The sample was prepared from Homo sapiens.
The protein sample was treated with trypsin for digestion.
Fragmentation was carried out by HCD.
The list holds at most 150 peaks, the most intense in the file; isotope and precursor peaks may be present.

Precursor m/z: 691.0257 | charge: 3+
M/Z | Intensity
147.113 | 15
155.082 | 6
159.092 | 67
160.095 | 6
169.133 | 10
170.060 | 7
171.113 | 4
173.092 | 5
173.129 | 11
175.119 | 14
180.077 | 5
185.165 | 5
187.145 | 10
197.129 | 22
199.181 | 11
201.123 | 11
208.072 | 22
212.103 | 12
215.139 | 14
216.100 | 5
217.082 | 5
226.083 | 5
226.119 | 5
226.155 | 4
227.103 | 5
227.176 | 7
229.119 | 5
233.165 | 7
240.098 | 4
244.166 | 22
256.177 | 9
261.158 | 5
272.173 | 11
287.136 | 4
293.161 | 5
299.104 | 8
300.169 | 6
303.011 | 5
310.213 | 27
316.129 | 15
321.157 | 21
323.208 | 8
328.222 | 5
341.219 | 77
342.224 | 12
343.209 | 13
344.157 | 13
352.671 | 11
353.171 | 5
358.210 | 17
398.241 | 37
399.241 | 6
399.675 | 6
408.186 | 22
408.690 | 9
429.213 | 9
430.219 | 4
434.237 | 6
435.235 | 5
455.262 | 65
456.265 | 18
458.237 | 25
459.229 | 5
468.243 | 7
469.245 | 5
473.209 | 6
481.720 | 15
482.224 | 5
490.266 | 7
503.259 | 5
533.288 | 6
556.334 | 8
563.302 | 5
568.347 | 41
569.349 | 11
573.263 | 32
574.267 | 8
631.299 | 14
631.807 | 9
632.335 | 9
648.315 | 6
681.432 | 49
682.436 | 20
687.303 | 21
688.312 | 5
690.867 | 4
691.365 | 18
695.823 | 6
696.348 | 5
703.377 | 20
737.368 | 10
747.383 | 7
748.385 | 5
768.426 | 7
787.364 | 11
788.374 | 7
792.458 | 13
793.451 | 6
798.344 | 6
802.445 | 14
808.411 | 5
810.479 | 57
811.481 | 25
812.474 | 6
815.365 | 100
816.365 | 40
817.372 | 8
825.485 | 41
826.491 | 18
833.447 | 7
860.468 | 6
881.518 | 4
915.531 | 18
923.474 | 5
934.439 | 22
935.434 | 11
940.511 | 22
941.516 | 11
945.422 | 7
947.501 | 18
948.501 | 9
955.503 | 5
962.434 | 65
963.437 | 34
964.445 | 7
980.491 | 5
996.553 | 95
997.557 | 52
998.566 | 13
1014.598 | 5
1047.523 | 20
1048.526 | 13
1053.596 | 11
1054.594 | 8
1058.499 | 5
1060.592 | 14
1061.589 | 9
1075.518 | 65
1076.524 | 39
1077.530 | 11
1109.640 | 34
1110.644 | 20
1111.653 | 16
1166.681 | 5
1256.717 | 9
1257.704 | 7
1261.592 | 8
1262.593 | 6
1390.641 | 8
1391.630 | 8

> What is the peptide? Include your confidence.
RVSN(+0.98)DNQFLWELIGGPPK - confident

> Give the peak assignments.
147.113 = y1; 155.082 = internal GP; 159.092 = imm. W; 160.095 = imm. W 13C; 171.113 = y3 2+; 199.181 = internal LI-CO; 212.103 = internal GGP; 226.155 = y2-H2O; 227.176 = internal LI; 233.165 = internal FL-CO; 244.166 = y2; 256.177 = b2; 261.158 = internal FL; 287.136 = b5 2+; 300.169 = internal LW; 316.129 = internal WE; 323.208 = y3-H2O; 341.219 = y3; 342.224 = y3 13C; 343.209 = b3; 344.157 = b6 2+; 398.241 = y4; 399.241 = y4 13C; 399.675 = b7-NH3 2+; 408.186 = b7 2+; 408.690 = b7 2+ 13C; 429.213 = internal LWE; 430.219 = internal LWE 13C; 455.262 = y5; 456.265 = y5 13C; 458.237 = b4; 473.209 = b8-NH3 2+; 481.720 = b8 2+; 482.224 = b8 2+ 13C; 490.266 = y9-NH3 2+; 503.259 = internal NQFL; 568.347 = y6; 569.349 = y6 13C; 573.263 = b5; 574.267 = b5 13C; 631.299 = b10 2+; 631.807 = b10 2+ 13C; 681.432 = y7; 682.436 = y7 13C; 687.303 = b6; 688.312 = b6 13C; 695.823 = b11 2+; 792.458 = y8-H2O; 793.451 = y8-NH3; 798.344 = b7-NH3; 810.479 = y8; 811.481 = y8 13C; 815.365 = b7; 816.365 = b7 13C; 817.372 = b7 13C2; 934.439 = a8; 935.434 = a8 13C; 962.434 = b8; 963.437 = b8 13C; 964.445 = b8 13C2; 996.553 = y9; 997.557 = y9 13C; 998.566 = y9 13C2; 1047.523 = a9; 1048.526 = a9 13C; 1058.499 = b9-NH3; 1075.518 = b9; 1076.524 = b9 13C; 1077.530 = b9 13C2; 1109.640 = y10; 1110.644 = y10 13C; 1111.653 = y10 13C2; 1256.717 = y11; 1261.592 = b10; 1262.593 = b10 13C; 1390.641 = b11

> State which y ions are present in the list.
y1, y2, y3, y4, y5, y6, y7, y8, y9, y10 and y11.